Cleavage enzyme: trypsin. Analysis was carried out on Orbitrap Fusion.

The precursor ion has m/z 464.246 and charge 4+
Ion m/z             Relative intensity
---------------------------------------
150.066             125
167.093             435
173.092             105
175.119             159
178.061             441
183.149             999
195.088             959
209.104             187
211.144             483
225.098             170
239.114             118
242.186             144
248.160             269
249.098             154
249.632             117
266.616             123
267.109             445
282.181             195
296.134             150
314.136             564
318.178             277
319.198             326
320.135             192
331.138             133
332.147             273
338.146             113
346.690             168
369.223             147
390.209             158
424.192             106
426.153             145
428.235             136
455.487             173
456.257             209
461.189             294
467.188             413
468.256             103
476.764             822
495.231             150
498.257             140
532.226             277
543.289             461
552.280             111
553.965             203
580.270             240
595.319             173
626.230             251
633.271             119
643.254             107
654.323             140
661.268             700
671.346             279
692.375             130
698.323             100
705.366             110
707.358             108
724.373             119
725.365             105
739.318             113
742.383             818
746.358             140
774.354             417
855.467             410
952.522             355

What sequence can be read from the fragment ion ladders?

Given a precursor m/z of 464.246 and a charge of 4+, the neutral mass equals 1852.955 Da.

y ladder (C-terminus first), start = water + proton (19.018):
y2 248.160: +229.142 = a gap that may be K + T (this step gives no order)
y3 319.198: +71.038 = A
y4 456.257: +137.059 = H
y5 543.289: +87.032 = S
y6 671.346: +128.057 = Q
y7 742.383: +71.037 = A
y8 855.467: +113.084 = L/I
y9 952.522: +97.055 = P
Between the last y ion and the whole peptide (MH+): 901.44 = an unread stretch

b series read N-terminus first; origin at a proton (1.007):
b2 195.088: +194.081 = a gap that may be G + H (this step gives no order)
b3 332.147: +137.059 = H
b4 461.189: +129.042 = E
b5 532.226: +71.037 = A
b6 661.268: +129.042 = E
b7 774.354: +113.086 = L/I

Joining the ladders at b 774.354 and y 952.522: 128.09 = K

Partial sequence: [194.081]HEAELKPLAQSHA[229.142]. L = Leu or Ile.

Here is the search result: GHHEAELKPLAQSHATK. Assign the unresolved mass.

194.081: GH, 194.080 by calculation
229.142: TK, 229.143 by calculation
Peptide mass: 1852.954 Da (calculated).

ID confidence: very high, 99%
Explained peaks:
| m/z | ion |
|---|---|
| 183.149 | int(PL-CO) |
| 195.088 | b2 |
| 476.764 | y9²⁺ |
| 742.383 | y7 |
| 661.268 | b6 |
| 314.136 | b3-H2O |
| 211.144 | int(PL) |
| 543.289 | y5 |
| 267.109 | int(HE) |
| 167.093 | a2 |
| 774.354 | b7 |
| 467.188 | int(HEAE) |
| 855.467 | y8 |
| 952.522 | y9 |
| 319.198 | y3 |
| 461.189 | b4 |
| 671.346 | y6 |
| 318.178 | y9³⁺ |
| 532.226 | b5 |
| 332.147 | b3 |
| 248.160 | y2 |
| 456.257 | y4 |
| 553.965 | y15³⁺ |
| 282.181 | int(PLA) |
| 320.135 | int(HEA-H2O) |
| 209.104 | int(HA) |
| 225.098 | int(SH) |
| 249.098 | int(HE-H2O) |
| 296.134 | int(SHA) |
| 242.186 | int(LK) |
| 746.358 | a7 |
| 654.323 | y6-NH3 |
| 428.235 | y8²⁺ |
| 331.138 | b6²⁺ |
| 266.616 | b5²⁺ |
| 633.271 | a6 |
| 724.373 | y7-H2O |
| 239.114 | int(HE-CO) |
| 338.146 | int(HEA) |
| 643.254 | b6-H2O |
| 424.192 | int(AQSH) |
| 173.092 | int(AT) |